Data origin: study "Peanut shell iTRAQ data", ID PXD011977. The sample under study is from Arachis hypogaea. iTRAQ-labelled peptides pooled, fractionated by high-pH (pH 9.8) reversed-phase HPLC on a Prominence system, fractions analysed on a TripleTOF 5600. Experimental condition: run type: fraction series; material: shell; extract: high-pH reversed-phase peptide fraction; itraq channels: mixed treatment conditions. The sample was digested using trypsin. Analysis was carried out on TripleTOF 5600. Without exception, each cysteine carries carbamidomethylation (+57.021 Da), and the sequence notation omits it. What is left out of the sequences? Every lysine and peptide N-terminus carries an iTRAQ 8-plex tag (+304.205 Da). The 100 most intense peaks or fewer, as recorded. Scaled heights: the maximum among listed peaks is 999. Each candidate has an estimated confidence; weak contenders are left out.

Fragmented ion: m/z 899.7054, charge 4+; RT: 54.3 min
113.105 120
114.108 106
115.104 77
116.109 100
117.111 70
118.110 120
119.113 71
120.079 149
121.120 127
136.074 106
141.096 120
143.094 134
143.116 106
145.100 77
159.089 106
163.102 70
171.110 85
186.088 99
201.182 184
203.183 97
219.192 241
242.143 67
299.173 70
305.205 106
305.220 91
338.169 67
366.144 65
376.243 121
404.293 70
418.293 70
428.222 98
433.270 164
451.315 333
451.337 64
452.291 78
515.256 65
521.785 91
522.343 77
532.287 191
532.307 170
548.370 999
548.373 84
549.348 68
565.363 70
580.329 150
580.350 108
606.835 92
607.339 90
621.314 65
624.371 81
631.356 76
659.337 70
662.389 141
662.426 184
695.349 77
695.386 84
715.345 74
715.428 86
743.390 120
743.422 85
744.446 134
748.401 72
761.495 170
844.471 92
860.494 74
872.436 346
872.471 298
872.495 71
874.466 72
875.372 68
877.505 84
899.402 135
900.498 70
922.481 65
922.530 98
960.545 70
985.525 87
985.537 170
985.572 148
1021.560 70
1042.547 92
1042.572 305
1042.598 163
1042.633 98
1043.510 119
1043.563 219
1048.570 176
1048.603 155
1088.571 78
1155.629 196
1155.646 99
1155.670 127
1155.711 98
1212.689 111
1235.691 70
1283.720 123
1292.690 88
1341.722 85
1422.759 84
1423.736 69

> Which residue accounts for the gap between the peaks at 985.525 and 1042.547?
The residue matching the gap of 57.022 is glycine (G), residue mass 57.021.

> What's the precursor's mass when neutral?
With 1.00728 as the proton mass, (m/z − 1.00728) × 4 = 3594.792 Da.

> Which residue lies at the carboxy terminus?
Lysine, i.e. K.

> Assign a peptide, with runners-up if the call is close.
AGFYEIGIGAGLESMSTNAMGWDGDVNPK, confident

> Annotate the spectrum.
tag reporter 113.105; tag reporter 114.108; tag reporter 115.104; tag reporter 116.109; tag reporter 117.111; tag reporter 118.110; tag reporter 119.113; tag reporter 121.120; imm. Y 136.074; imm. W 159.089; int(GAG) 186.088; b1 376.243; b2 433.270; y1 451.315; y2 548.370; b3 580.350; y3 662.426; b4 743.390; y4-NH3 744.446; y4 761.495; b5 872.436; b6 985.525; b7 1042.547; y7 1048.570; b8 1155.629